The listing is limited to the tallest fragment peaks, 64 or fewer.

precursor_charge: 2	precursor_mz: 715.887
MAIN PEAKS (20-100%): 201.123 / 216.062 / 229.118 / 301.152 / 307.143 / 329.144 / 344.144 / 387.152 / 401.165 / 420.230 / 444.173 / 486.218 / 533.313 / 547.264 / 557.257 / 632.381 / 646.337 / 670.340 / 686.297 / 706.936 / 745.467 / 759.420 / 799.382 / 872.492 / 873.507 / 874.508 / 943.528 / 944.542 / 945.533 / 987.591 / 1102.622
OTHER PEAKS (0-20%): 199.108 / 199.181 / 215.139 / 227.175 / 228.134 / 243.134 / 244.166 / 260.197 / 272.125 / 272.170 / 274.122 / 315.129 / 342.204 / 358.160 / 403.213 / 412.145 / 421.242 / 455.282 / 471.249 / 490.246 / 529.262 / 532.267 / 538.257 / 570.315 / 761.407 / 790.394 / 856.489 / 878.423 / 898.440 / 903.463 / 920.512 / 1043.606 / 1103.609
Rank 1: (carb)-GDLDLELVLLC(cam)K
Est. probability: 0.99
Runners-up: none
Molecular formula: C62H107N15O21S
Bond coverage: 9 of 11
Organism: Homo sapiens
Ions assigned:
internal LL-CO	199.18
internal DL-CO	201.12
internal LE-CO	215.14
b2	216.06
internal LL	227.18
internal DL	229.12
internal LE	243.13
internal LC(cam)	274.12
a3	301.15
y2	307.14
b3	329.14
internal LDL	342.20
internal DLD	344.14
internal DLE	358.16
y3	420.23
b4	444.17
a5	529.26
y4	533.31
b5	557.26
y5	632.38
b6	686.30
y6	745.47
b7	799.38
y7-H2O	856.49
y7	874.51
y8	987.59
y9	1102.62

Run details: Sample source (organism): Homo sapiens. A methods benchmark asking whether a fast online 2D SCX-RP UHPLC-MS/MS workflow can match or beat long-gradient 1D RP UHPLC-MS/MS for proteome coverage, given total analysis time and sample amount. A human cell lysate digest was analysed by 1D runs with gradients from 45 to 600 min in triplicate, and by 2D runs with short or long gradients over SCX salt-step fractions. Recorded for this sample: run type: fraction series; material: cell lysate tryptic digest; method: 2D SCX-RP UHPLC-MS/MS, long gradients; fraction: SCX 5 mM salt step. Enzymatic digestion was performed using trypsin. Ion dissociation was performed by HCD.